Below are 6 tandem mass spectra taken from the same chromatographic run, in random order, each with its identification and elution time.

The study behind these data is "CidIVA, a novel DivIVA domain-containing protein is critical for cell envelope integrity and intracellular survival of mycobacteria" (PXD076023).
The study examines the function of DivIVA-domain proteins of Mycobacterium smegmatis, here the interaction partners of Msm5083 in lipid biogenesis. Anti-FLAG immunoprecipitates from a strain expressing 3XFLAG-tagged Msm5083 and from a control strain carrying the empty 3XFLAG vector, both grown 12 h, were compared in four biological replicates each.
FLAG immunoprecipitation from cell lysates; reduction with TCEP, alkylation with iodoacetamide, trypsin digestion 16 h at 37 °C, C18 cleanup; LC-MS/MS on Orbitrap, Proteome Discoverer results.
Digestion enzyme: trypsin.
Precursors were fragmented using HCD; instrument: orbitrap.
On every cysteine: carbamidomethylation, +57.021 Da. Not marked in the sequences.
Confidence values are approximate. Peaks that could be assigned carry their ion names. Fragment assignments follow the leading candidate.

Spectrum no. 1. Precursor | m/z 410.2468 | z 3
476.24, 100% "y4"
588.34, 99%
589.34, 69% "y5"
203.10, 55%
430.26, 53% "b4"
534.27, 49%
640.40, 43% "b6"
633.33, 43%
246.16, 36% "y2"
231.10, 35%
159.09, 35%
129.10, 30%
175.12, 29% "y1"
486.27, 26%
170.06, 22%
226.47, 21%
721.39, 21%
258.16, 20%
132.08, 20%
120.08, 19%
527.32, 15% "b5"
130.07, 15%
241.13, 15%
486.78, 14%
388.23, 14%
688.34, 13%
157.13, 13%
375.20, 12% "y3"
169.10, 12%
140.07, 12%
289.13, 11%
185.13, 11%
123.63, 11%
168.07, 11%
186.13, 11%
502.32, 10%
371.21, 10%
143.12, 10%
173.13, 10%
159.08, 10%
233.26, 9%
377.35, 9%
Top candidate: KTTVPLITEAR - high, 99%
tR = 24.6 min

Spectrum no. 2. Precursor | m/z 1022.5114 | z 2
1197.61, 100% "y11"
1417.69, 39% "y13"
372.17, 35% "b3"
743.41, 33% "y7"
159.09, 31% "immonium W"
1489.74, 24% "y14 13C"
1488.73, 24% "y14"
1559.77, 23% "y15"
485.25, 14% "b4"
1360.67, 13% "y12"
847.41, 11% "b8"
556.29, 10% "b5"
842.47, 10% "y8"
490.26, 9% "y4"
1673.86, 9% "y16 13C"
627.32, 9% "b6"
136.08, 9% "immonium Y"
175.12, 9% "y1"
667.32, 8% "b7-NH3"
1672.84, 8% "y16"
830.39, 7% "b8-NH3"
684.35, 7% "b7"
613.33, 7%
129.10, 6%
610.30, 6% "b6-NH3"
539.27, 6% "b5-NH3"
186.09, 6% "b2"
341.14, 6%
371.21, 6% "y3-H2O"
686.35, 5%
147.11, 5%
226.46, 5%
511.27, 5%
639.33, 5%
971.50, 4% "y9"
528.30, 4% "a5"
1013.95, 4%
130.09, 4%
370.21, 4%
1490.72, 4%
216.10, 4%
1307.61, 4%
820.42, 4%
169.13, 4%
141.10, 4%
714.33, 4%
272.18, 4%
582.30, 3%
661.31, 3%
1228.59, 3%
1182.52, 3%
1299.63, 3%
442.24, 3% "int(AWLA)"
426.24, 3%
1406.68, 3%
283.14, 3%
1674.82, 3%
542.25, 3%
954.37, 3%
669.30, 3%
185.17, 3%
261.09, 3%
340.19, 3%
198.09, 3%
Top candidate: NAWLAAGYPEEVPGVTVDR - high, 99%
tR = 46.0 min

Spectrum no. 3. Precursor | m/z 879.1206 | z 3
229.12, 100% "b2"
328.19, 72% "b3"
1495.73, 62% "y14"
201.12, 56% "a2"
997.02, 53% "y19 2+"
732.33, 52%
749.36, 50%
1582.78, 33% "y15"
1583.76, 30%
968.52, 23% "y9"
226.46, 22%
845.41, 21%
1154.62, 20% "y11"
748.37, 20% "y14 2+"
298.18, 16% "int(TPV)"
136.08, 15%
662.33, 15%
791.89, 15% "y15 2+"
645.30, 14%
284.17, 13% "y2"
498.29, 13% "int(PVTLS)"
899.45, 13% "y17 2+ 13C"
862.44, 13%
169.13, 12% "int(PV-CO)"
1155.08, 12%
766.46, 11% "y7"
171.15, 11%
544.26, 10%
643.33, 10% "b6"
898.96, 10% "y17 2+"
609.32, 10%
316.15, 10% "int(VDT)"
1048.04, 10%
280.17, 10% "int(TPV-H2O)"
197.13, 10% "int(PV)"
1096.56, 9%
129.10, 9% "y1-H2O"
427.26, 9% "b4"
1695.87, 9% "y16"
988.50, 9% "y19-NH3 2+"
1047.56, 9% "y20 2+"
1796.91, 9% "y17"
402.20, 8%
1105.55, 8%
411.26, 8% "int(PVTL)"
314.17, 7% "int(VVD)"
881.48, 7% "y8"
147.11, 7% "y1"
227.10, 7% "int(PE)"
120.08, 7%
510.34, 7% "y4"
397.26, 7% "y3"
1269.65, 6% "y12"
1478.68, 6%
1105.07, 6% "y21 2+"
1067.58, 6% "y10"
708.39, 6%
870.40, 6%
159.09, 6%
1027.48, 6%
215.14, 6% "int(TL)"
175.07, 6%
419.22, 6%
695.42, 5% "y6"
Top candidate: DLVVDTPVTLSPEDSVSDANALLHK - high, 99%
tR = 50.0 min

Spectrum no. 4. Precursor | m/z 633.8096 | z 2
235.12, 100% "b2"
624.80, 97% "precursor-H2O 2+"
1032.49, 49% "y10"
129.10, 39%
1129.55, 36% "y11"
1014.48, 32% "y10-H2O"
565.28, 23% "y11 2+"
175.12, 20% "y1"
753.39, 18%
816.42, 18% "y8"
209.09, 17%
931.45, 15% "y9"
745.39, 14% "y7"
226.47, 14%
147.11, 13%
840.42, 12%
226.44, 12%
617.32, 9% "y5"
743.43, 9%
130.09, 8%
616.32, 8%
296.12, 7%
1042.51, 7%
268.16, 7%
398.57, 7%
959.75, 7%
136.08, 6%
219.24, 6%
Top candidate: HPTDAGALEAER - high, 99%
tR = 11.6 min

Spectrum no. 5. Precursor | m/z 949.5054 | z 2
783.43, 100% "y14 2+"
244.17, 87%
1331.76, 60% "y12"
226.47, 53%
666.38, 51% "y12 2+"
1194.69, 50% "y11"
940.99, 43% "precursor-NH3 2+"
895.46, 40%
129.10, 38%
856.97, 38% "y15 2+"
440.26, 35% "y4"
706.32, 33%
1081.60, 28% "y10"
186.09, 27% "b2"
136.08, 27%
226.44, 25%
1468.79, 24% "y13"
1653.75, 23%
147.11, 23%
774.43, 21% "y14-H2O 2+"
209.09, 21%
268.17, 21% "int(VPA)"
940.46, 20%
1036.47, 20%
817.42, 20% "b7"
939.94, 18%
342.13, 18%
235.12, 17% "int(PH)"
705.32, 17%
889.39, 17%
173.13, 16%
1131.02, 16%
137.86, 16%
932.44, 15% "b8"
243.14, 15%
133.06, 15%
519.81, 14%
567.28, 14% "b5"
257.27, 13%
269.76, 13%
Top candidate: GQFPHHLDTLVNVPAPR - high, 99%
tR = 34.9 min

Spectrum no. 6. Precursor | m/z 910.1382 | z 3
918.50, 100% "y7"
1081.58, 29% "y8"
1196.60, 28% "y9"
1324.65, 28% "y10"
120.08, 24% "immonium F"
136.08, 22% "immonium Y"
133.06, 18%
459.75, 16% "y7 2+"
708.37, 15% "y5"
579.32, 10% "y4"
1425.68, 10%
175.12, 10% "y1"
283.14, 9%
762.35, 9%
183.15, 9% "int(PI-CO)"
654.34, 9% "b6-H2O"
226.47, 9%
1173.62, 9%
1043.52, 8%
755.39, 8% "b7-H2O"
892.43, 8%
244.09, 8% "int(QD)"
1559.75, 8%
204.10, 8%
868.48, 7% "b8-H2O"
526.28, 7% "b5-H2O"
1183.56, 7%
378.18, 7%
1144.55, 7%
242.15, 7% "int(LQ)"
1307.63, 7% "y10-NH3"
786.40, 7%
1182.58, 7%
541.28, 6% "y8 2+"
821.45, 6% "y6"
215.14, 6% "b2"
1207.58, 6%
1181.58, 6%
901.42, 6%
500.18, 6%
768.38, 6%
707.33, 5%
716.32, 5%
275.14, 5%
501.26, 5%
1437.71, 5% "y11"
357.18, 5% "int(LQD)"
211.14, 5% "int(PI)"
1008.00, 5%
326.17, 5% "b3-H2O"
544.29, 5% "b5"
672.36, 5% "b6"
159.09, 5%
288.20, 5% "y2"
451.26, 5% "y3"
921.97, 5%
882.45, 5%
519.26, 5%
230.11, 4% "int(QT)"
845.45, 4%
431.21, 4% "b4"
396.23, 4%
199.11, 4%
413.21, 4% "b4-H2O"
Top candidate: LTESLQTLGGSGFLQDYPIEQYIR - fairly high, 90%
tR = 53.6 min